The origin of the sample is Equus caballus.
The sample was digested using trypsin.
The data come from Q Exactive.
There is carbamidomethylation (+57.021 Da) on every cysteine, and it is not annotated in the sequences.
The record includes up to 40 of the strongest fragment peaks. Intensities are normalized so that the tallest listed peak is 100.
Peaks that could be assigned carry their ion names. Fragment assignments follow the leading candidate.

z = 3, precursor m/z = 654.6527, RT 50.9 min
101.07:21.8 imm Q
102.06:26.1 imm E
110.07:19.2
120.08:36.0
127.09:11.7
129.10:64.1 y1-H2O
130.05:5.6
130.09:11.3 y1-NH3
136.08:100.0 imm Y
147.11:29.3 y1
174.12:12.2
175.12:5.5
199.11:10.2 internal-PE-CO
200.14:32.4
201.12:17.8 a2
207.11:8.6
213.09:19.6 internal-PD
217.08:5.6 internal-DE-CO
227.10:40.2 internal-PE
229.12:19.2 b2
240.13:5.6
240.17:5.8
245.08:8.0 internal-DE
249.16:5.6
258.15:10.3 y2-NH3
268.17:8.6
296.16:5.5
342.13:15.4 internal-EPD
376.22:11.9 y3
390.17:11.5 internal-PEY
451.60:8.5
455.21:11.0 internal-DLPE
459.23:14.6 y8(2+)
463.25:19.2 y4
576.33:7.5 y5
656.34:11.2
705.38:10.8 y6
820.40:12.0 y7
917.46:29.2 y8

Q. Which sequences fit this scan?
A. IDLPEYQGEPDEISTQK
Match probability: 99%
Alternatives: nothing close

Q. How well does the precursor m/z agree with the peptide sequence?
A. +4.9 ppm, based on a calculated m/z of 654.6495.

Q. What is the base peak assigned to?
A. The m/z 136.08 peak is imm Y, meaning the immonium ion of tyrosine.